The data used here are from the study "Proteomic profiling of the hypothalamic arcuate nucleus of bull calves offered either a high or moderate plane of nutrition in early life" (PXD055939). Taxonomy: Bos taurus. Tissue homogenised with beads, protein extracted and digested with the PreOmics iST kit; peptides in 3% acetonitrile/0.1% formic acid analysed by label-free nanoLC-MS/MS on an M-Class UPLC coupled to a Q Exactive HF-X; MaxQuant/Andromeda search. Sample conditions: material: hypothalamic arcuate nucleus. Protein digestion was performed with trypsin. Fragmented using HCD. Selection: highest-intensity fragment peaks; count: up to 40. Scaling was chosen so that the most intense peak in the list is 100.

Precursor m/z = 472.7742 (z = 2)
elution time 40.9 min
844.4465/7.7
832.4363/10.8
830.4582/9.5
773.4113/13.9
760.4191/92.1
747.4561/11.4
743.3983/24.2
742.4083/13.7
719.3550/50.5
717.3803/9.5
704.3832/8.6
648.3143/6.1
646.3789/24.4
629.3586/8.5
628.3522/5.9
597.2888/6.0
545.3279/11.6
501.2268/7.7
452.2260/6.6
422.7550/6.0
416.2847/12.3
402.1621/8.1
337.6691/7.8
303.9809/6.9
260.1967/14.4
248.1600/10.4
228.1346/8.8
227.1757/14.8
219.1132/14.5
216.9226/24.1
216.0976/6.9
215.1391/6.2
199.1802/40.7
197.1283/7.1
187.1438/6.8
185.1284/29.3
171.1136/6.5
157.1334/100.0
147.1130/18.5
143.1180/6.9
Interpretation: ALNTEGVLK
Confidence: 99%
Modified residues: none
Chemical formula: C41H73N11O14
Calculated monoisotopic mass: 943.5338 Da
Intensity explained: 54%
From protein: Coagulation factor XIII A chain (F13A1, F1MW44)
Protein's organism: Bos taurus
Neutral mass: 943.534 Da
Order not shown by the fragments: A1-L2, G6-V7
Peak identities: 147.1130: y1; 157.1334: a2; 185.1284: b2; 216.0976: NT internal; 228.1346: LN internal; 260.1967: y2; 402.1621: NTEG internal; 416.2847: y4; 545.3279: y5; 629.3586: y6-NH3; 646.3789: y6; 742.4083: y7-H2O; 743.3983: y7-NH3; 760.4191: y7